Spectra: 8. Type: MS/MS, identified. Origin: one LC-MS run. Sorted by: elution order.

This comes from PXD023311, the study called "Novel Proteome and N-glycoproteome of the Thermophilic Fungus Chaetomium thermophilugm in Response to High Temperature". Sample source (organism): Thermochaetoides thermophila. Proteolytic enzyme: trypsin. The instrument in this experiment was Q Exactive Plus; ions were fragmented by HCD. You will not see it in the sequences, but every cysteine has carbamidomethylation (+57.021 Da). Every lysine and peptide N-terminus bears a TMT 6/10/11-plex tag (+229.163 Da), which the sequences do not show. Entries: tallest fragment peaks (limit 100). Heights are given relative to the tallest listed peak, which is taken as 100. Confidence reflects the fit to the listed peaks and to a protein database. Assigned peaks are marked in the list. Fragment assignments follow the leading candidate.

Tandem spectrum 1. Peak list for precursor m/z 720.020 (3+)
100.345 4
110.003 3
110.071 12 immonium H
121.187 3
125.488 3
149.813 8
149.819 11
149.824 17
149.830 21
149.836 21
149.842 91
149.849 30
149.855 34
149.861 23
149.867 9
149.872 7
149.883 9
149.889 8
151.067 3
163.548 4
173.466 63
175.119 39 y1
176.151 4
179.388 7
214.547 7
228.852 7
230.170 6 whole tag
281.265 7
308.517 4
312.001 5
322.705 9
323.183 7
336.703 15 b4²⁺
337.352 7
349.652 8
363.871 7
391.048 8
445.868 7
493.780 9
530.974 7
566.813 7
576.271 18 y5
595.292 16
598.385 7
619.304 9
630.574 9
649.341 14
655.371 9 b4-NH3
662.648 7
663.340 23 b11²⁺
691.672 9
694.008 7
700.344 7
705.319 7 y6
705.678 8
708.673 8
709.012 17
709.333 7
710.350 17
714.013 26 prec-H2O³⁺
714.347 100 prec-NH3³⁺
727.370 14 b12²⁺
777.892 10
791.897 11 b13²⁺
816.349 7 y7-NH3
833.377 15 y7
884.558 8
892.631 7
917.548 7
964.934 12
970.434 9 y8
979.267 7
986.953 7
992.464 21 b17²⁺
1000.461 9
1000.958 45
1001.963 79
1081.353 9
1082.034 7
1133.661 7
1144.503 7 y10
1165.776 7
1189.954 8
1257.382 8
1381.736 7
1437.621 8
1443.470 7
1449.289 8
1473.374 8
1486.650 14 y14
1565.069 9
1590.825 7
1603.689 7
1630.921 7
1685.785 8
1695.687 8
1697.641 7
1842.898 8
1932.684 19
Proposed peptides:
1) SAQRPGTSSSHQESNAER	fairly high
Mods: only the fixed ones
From protein: Exocyst complex component Sec8 (CTHT_0061930, G0SE01)
Position in protein: 65-82
Residues whose order the peaks leave open: S1-R4, P5-S8, S14-E17

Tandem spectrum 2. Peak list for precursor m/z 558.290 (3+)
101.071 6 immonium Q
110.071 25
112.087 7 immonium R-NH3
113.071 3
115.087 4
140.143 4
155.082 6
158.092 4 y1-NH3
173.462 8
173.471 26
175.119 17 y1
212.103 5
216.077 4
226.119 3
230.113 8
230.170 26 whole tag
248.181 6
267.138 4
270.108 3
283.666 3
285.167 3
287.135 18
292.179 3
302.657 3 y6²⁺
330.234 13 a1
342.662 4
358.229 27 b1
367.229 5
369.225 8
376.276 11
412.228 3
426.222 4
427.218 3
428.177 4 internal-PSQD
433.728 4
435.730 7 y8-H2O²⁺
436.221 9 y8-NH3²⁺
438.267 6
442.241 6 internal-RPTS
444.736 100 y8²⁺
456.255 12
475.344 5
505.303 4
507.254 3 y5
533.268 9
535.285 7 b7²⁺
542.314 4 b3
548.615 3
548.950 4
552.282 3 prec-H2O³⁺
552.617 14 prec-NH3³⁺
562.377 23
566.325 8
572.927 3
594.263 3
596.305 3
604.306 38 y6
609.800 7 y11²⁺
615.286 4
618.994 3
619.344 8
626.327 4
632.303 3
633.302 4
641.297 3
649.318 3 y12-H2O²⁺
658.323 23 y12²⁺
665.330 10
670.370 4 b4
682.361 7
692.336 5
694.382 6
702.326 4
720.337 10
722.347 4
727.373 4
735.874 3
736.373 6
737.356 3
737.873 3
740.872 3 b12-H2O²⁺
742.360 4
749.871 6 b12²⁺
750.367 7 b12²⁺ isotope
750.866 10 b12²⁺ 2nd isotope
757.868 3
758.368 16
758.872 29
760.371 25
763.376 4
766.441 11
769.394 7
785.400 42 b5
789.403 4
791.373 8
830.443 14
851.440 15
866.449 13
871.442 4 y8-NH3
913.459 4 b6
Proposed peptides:
1) QPSQDQRPTSSGR	high
Mods: only the fixed ones
From protein: C2H2-type domain-containing protein (CTHT_0025270, G0S5X5)
Position in protein: 367-379
Residues whose order the peaks leave open: T9-G12

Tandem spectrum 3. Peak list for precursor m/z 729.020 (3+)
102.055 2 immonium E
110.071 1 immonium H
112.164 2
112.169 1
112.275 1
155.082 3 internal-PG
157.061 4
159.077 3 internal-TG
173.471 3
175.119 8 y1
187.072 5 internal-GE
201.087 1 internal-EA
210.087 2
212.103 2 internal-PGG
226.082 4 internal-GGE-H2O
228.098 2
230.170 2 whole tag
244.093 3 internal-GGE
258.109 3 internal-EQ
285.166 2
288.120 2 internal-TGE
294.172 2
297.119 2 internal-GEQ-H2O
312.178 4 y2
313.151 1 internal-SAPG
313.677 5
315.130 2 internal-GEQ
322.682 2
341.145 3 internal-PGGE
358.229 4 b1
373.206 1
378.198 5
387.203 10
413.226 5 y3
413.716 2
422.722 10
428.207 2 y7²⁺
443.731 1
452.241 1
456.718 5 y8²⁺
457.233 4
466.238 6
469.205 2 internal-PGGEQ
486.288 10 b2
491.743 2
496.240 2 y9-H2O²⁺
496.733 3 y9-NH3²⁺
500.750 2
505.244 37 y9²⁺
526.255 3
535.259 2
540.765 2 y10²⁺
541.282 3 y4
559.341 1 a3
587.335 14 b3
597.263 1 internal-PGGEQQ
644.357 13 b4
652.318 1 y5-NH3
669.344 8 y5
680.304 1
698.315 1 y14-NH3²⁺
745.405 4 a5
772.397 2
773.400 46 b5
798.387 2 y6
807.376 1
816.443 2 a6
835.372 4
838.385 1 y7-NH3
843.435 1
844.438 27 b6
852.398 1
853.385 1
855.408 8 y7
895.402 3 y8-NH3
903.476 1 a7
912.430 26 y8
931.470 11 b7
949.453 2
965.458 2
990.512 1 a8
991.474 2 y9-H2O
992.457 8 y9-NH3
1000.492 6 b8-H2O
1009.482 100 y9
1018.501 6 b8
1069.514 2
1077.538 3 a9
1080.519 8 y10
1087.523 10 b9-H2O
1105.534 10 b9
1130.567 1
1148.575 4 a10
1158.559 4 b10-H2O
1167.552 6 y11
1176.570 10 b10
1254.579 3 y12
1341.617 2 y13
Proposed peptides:
1) QQTGEASSSAPGGEQQTHR	high
Mods: only the fixed ones
From protein: Uncharacterized protein (CTHT_0052820, G0SDS5)
Position in protein: 6835-6853
Residues whose order the peaks leave open: none

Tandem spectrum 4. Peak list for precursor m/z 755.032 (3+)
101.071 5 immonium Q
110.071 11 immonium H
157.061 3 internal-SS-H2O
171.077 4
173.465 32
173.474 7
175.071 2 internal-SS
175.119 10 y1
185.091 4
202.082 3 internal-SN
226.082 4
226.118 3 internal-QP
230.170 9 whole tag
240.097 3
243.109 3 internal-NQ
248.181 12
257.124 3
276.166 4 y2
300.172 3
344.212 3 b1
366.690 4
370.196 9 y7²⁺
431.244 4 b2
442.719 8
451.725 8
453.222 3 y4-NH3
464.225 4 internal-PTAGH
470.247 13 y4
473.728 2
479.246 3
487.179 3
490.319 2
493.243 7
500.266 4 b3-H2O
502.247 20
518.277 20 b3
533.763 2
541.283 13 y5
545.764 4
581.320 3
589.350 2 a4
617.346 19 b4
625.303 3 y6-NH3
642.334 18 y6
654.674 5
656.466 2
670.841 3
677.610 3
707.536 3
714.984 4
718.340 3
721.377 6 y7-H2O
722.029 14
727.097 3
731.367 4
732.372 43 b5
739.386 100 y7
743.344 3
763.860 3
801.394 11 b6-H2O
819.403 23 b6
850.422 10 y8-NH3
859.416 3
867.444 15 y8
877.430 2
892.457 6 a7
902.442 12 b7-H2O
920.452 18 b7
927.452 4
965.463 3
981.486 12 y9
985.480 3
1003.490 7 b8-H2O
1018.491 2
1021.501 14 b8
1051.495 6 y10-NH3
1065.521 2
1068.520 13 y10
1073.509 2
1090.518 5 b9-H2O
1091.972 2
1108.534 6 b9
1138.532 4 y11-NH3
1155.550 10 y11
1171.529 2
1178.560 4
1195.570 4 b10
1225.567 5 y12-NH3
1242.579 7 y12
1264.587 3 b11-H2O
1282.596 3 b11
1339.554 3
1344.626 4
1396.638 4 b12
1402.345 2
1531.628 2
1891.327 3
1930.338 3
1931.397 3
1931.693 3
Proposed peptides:
1) NSSVDSTTSSSNQPTAGHTR	high
Mods: only the fixed ones
From protein: Uncharacterized protein (CTHT_0009220, G0S094)
Position in protein: 305-324
Residues whose order the peaks leave open: G17-H18

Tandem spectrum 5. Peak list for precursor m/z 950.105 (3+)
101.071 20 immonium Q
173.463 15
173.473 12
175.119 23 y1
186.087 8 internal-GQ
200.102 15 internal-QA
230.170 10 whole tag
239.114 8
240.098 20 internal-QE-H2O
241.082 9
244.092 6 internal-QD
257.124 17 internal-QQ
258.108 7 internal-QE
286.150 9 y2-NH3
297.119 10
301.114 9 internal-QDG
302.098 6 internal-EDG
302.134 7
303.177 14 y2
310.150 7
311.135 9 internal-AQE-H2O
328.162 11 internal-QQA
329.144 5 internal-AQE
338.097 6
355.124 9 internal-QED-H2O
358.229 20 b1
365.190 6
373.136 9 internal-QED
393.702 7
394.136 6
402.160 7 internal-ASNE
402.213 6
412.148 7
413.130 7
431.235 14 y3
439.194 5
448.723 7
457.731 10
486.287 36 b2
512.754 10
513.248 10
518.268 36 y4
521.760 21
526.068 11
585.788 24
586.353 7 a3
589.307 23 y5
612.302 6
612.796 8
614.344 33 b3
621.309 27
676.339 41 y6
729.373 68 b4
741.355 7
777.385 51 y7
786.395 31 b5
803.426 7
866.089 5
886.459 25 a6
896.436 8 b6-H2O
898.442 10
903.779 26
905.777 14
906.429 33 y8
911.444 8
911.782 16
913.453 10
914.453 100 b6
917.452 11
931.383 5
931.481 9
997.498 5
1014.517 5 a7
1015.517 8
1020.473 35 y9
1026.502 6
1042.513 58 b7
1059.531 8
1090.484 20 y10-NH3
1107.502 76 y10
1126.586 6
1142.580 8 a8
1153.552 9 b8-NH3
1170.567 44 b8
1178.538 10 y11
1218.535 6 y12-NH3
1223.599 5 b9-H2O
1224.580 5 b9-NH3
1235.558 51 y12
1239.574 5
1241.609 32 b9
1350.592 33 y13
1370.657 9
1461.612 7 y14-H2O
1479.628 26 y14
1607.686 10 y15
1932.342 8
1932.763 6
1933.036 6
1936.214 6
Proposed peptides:
1) QQQDGQQQAQEDGASNETSASQQR	high
Mods: only the fixed ones
From protein: mRNA stability protein (CTHT_0046210, G0S9K5)
Position in protein: 145-168
Residues whose order the peaks leave open: none

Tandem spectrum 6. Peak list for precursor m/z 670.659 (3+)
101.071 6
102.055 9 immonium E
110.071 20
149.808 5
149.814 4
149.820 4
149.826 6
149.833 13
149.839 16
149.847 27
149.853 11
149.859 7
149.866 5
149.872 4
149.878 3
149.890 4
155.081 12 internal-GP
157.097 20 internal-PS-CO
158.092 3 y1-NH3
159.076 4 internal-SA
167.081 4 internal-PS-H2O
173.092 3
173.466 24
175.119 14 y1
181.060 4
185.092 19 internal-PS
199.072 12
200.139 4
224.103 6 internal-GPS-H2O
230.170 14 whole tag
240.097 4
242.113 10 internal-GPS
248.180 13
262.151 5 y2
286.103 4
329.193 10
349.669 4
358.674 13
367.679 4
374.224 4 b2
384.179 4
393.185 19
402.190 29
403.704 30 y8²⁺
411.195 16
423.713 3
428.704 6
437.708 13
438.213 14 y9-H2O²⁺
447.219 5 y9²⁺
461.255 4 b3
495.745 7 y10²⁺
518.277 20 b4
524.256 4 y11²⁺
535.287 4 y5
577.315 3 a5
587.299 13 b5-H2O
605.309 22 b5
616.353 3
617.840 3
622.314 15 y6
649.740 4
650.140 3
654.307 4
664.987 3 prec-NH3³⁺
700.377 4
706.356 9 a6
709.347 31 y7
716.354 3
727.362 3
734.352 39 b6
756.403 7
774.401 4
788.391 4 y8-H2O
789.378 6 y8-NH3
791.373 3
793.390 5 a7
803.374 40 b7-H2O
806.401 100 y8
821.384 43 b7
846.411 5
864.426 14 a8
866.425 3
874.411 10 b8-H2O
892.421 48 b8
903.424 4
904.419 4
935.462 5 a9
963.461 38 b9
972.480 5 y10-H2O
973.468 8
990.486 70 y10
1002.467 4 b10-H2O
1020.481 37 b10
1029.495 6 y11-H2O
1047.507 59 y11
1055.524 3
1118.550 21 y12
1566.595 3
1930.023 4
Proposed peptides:
1) GSSGSESAAGPSPSSSSVSR	high
Mods: only the fixed ones
From protein: Fe2OG dioxygenase domain-containing protein (CTHT_0024140, G0S5A7)
Position in protein: 2-21
Residues whose order the peaks leave open: G1-S2, S16-V18

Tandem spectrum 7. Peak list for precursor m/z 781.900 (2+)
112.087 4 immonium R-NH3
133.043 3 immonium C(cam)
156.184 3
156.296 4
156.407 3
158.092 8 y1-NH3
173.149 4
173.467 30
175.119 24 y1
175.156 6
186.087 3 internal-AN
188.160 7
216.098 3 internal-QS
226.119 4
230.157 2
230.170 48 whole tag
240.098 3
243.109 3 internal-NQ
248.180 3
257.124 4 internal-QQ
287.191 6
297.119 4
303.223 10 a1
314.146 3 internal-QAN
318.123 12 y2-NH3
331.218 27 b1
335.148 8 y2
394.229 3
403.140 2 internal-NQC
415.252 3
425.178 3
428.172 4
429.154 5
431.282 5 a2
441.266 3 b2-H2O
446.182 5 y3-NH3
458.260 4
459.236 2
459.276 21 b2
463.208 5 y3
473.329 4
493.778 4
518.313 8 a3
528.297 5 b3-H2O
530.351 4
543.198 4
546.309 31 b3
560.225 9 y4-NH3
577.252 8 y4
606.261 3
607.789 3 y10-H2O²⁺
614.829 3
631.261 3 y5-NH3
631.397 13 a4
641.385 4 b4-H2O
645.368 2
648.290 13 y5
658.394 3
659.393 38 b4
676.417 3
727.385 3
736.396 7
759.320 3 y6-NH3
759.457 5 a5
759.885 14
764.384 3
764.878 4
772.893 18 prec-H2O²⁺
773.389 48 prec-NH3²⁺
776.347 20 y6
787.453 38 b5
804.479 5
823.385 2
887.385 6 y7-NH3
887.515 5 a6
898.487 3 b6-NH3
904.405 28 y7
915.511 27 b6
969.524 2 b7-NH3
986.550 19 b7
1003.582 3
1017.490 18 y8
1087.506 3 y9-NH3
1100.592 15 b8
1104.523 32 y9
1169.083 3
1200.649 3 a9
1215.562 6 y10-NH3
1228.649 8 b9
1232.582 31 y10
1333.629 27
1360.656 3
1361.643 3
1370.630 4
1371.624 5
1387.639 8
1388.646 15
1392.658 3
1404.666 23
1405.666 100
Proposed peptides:
1) TQSIQQANQCR	high
Mods: only the fixed ones
From protein: CBM1 domain-containing protein (CTHT_0021880, G0S3N4)
Position in protein: 309-319
Residues whose order the peaks leave open: none

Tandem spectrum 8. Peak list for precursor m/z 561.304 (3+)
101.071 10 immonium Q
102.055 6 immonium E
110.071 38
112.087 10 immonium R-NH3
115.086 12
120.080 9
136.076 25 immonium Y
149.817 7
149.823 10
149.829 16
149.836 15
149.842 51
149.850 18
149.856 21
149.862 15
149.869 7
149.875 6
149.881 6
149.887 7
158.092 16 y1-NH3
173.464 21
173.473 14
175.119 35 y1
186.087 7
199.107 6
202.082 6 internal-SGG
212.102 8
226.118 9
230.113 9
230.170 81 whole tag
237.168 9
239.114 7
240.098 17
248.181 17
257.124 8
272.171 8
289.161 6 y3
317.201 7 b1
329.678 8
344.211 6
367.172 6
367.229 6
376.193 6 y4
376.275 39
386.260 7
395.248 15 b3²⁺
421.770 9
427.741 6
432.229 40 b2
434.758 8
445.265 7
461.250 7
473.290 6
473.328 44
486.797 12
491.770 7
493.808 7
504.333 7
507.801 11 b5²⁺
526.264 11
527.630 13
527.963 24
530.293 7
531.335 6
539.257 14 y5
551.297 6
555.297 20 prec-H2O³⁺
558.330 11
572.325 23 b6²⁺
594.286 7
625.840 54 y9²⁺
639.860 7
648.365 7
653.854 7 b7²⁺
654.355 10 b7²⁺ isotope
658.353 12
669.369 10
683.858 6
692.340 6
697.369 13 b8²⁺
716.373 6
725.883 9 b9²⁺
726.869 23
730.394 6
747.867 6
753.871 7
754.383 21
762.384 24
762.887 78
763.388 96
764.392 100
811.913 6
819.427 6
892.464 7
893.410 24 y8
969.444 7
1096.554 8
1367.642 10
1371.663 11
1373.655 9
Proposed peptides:
1) SDKPQEYSGGR	high
Mods: only the fixed ones
From protein: protein disulfide-isomerase (CTHT_0065740, G0SGB6)
Position in protein: 106-116
Residues whose order the peaks leave open: P4-Q5